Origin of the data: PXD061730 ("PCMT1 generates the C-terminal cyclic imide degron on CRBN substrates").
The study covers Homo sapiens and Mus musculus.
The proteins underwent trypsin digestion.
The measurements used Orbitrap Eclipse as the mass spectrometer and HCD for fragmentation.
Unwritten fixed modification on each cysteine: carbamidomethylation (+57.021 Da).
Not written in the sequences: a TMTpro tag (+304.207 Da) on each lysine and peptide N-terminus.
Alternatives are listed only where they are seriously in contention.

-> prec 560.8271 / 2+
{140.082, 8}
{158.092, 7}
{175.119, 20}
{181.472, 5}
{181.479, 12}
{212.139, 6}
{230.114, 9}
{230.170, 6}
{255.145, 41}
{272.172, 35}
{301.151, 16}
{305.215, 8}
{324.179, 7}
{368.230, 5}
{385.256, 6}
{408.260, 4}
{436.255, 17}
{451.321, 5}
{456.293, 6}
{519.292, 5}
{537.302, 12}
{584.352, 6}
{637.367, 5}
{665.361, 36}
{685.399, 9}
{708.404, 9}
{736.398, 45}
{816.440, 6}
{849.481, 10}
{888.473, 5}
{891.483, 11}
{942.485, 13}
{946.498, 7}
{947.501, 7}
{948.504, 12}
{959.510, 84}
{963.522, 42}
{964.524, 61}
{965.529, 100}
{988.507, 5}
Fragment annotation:
175.119 y1 +R
272.172 y2 +P
385.256 y3 +L
456.293 y4 +A
584.352 y5 +Q
685.399 y6 +T
436.255 b1 +M
537.302 b2 +T
665.361 b3 +Q
736.398 b4 +A
849.481 b5 +L
158.092 y1-17
255.145 y2-17
368.230 y3-17
519.292 b2-18
408.260 a1
637.367 a3
708.404 a4
301.151 int TQA
305.215 tag ion
Top candidate: MTQALPR
Confidence in the match: confident
Modifications: only the fixed ones | Molecular formula: C42[13C]7H86N12[15N]2O13S | Theoretical neutral mass: 1119.6395 Da | From protein: Synapsin-1 (Syn1, O88935) | Protein's organism: Mus musculus | Precursor neutral mass: 1119.640 Da | Order not shown by the fragments: none